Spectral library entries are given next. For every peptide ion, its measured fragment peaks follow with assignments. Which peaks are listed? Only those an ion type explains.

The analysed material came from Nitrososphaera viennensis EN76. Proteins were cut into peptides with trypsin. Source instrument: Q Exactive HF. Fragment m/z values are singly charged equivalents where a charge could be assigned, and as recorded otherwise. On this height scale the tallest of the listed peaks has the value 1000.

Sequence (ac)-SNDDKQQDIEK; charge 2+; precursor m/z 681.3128
102.055   67 (a1)
129.102   264 (y1-H2O)
130.050   60 (b1)
130.086   163 (y1-NH3)
147.113   310 (y1)
226.082   103 (b2-H2O)
230.077   51 (int. ND)
243.134   26 (int. IE)
244.092   47 (b2)
244.129   31 (int. DK)
258.145   251 (y2-H2O)
276.155   208 (y2)
345.104   41 (int. NDD)
359.119   38 (b3)
372.151   22 (int. QQD)
389.239   157 (y3)
456.138   19 (b4-H2O)
474.146   42 (b4)
487.195   20 (b8++)
500.248   22 (int. DKQQ)
504.267   120 (y4)
551.256   20 (y9-NH3++)
584.232   22 (b5-H2O)
615.293   36 (y5-NH3)
632.324   96 (y5)
712.290   49 (b6-H2O)
713.278   33 (b6-NH3)
730.300   66 (b6)
742.374   56 (y6-H2O)
743.359   64 (y6-NH3)
760.383   160 (y6)
858.353   72 (b7)
888.479   160 (y7)
956.362   39 (b8-NH3)
973.385   264 (b8)
1003.505   189 (y8)
1086.464   31 (b9)
1118.531   130 (y9)
1215.522   24 (b10)
1215.548   42 (y10-NH3)
1232.577   107 (y10)
1361.617   1000 (prec)
Est. probability: 99%

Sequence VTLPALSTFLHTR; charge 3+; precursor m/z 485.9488
120.081   218 (immonium F)
141.102   494 (int. PA-CO)
169.097   913 (int. PA)
173.129   324 (a2)
175.119   106 (y1)
183.113   439 (b2-H2O)
201.123   388 (b2)
276.167   132 (y2)
282.181   296 (int. LPA)
296.196   128 (b3-H2O)
413.225   304 (y3)
431.231   91 (y7++)
487.774   119 (y8++)
523.293   140 (y9++)
526.308   198 (y4)
562.816   94 (y10-H2O++)
673.377   295 (y5)
774.421   328 (y6)
861.457   1000 (y7)
974.539   626 (y8)
1045.575   485 (y9)
1142.632   815 (y10)
Est. probability: 99%